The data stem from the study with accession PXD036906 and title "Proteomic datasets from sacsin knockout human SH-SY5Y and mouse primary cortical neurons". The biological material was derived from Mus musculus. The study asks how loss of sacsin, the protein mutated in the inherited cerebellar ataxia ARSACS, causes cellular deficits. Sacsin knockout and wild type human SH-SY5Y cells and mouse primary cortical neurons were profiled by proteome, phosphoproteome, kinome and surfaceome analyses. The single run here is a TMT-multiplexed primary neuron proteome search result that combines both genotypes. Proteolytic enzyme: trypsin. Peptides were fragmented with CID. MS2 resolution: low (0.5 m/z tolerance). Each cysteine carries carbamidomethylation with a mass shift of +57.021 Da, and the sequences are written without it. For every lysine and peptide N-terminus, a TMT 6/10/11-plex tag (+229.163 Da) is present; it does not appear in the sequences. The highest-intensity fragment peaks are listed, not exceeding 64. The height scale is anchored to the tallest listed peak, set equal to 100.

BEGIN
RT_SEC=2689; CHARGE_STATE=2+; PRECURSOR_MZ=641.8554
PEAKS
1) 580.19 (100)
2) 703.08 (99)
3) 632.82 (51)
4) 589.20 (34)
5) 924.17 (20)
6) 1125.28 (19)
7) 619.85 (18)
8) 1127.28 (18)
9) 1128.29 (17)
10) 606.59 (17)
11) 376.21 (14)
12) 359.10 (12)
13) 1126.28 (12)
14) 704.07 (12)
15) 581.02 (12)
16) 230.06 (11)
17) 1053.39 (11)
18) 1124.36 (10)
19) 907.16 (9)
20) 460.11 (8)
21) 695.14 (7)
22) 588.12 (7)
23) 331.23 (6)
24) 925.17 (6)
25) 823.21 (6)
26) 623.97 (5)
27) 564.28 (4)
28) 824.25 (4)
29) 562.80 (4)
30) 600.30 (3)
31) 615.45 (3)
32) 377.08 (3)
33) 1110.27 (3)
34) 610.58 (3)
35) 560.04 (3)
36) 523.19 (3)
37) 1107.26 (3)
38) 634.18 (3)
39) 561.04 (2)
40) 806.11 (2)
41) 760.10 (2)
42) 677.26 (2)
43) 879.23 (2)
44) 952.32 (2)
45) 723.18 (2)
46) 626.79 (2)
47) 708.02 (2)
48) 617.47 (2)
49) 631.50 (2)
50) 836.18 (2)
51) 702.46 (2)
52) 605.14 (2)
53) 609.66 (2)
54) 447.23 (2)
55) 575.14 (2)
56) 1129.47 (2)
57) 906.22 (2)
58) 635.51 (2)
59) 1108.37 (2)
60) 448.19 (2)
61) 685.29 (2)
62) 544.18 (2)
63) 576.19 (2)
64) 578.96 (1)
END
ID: ETQDGFK
How sure: very high
Modifications: only the fixed ones
Error: -0.6 ppm
Matched intensity: 61%
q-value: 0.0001
From protein: Hepatocyte growth factor receptor (Met, P16056)
Location: 220-226
Species: Mus musculus
Fragment annotation: y3 = 580.19; b4 = 703.08; p-H2O^2+ = 632.82; y6 = 924.17; y1 = 376.21; b1 = 359.10; b4 isotope = 704.07; y3 isotope = 581.02; b6 = 907.16; b2 = 460.11; y4 = 695.14; b3 = 588.12; y6 isotope = 925.17; y5 = 823.21; y5 isotope = 824.25; y1 isotope = 377.08; a3 = 560.04; y2 = 523.19; y5-NH3 = 806.11; b5 = 760.10; y4-H2O = 677.26; a6 = 879.23